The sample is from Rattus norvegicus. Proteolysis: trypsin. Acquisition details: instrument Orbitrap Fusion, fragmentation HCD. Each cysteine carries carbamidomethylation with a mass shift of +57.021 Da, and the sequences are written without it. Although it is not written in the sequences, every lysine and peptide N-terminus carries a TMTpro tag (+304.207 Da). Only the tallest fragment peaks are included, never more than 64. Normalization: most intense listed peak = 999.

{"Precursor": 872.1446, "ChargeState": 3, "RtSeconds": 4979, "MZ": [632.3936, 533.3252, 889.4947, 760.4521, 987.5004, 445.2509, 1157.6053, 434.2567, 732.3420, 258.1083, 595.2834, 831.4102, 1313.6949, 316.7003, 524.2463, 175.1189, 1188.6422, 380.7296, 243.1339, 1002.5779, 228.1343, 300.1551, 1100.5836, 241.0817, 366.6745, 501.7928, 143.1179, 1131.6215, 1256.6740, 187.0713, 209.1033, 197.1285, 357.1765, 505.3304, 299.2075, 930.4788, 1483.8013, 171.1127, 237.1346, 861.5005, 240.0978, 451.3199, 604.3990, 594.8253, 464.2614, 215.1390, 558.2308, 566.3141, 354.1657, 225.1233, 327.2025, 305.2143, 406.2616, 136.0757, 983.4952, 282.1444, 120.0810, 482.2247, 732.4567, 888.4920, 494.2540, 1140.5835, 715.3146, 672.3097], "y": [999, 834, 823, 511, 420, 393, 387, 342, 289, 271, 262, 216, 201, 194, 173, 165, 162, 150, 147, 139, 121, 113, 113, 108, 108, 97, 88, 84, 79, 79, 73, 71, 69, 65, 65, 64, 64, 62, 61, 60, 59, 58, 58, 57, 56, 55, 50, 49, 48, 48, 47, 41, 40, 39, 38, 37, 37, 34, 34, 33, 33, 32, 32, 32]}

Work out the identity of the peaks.
Imm-Y = 136.0757, int(GL-CO) = 143.1179, int(GL) = 171.1127, y1 = 175.1189, int(EG) = 187.0713, int(HA) = 209.1033, int(EL-CO) = 215.1390, int(EL-H2O) = 225.1233, int(VQ) = 228.1343, int(VH) = 237.1346, int(QE-H2O) = 240.0978, int(EL) = 243.1339, int(QE) = 258.1083, int(LEG-H2O) = 282.1444, int(LEG) = 300.1551, cleaved tag = 305.2143, int(VVQ) = 327.2025, int(VQE) = 357.1765, y6^2+ = 366.6745, a1 = 406.2616, b1 = 434.2567, y9^2+ = 494.2540, a2 = 505.3304, y4 = 524.2463, b2 = 533.3252, y5 = 595.2834, a3 = 604.3990, b3 = 632.3936, y6-NH3 = 715.3146, y6 = 732.3420, a4 = 732.4567, b4 = 760.4521, y7 = 831.4102, a5 = 861.5005, b5 = 889.4947, y8 = 930.4788, y9 = 987.5004, b6 = 1002.5779, y10 = 1100.5836, b7 = 1131.6215, y11-NH3 = 1140.5835, y11 = 1157.6053, b8 = 1188.6422, y12 = 1256.6740, y13 = 1313.6949, y15 = 1483.8013

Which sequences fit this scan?
EVVQELEGLGVGIGVVHAGYER - 99%